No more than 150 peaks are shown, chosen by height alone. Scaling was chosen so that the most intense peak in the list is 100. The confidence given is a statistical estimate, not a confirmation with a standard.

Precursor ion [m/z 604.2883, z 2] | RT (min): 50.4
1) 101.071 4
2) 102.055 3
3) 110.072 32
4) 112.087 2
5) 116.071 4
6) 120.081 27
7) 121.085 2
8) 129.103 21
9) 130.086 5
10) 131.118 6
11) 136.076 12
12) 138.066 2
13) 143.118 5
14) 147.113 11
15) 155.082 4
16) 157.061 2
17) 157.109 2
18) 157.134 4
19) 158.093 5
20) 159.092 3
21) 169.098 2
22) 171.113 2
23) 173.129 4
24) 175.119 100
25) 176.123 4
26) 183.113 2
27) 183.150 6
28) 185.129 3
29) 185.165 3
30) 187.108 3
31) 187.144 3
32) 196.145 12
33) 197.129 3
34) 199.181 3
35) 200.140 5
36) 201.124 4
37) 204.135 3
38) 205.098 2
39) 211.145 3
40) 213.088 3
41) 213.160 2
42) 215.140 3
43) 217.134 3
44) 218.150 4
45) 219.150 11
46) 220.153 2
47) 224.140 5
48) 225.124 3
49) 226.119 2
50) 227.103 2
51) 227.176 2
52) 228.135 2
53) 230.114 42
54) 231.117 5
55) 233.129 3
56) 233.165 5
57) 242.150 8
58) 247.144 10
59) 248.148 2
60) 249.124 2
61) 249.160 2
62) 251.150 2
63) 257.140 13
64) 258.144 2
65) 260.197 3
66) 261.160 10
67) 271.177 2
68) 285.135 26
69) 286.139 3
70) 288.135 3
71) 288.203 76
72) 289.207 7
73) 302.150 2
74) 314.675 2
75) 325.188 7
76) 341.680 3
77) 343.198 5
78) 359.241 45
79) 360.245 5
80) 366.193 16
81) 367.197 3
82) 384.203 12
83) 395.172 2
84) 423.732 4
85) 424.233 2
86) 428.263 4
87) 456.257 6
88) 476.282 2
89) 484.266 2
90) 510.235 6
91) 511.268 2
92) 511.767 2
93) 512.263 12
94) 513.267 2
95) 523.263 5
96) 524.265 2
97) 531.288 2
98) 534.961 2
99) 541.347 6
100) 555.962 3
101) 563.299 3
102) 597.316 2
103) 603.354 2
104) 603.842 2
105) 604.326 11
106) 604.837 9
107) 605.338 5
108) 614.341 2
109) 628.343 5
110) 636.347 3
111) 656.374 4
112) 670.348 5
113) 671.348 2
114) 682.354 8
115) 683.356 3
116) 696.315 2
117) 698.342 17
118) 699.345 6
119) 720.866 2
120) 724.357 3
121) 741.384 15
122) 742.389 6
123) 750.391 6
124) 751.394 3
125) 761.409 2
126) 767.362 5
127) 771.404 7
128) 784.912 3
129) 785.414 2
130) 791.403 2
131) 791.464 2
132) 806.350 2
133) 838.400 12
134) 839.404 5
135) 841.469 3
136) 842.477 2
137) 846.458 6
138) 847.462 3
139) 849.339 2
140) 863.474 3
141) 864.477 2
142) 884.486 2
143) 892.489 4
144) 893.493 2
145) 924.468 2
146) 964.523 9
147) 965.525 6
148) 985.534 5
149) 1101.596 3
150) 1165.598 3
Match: HFVQWC[Trioxidation]ALR
ID confidence: highly likely, 90%
Other candidates: n/a
Mods: trioxidation on C6
Formula: C54H78N16O14S
Theoretical neutral mass: 1206.5604 Da
Matched intensity: 50%
Bonds covered: 7 of 8
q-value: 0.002
Order not shown by the fragments: H1-F2
Fragment matches: 101.071 -> immonium Q, 110.072 -> immonium H, 112.087 -> immonium R-NH3, 120.081 -> immonium F, 121.085 -> immonium F isotope, 157.109 -> y1-H2O, 157.134 -> int. AL-CO, 158.093 -> y1-NH3, 159.092 -> immonium W, 175.119 -> y1, 176.123 -> y1 isotope, 185.129 -> int. AL, 200.140 -> int. VQ-CO, 219.150 -> int. FV-CO, 220.153 -> int. FV-CO isotope, 228.135 -> int. VQ, 247.144 -> int. FV, 248.148 -> int. FV isotope, 257.140 -> a2, 258.144 -> a2 isotope, 271.177 -> y2-NH3, 285.135 -> b2, 286.139 -> b2 isotope, 288.203 -> y2, 289.207 -> y2 isotope, 359.241 -> y3, 360.245 -> y3 isotope, 366.193 -> b3-H2O, 367.197 -> b3-H2O isotope, 384.203 -> b3, 484.266 -> a4, 510.235 -> y4, 512.263 -> b4, 513.267 -> b4 isotope, 670.348 -> a5, 671.348 -> a5 isotope, 696.315 -> y5, 698.342 -> b5, 699.345 -> b5 isotope, 849.339 -> b6

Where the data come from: Organism: Mus musculus. Methanol-fixed infected cells (2 h post-infection) stained for GBP2 and T. gondii; AutoSTOMP 2-photon photo-biotinylation of target regions; urea/SDS lysis, streptavidin bead enrichment, SDS elution, trypsin digestion; label-free LC-MS/MS on Q Exactive HF. Sample conditions: strain: T. gondii ME49 expressing GFP and luciferase; material: bone marrow-derived dendritic cells; treatment: Toxoplasma gondii infection; time: 2 h post-infection. Protease for the digest: trypsin. The instrument was Q Exactive HF, and the fragmentation method was HCD.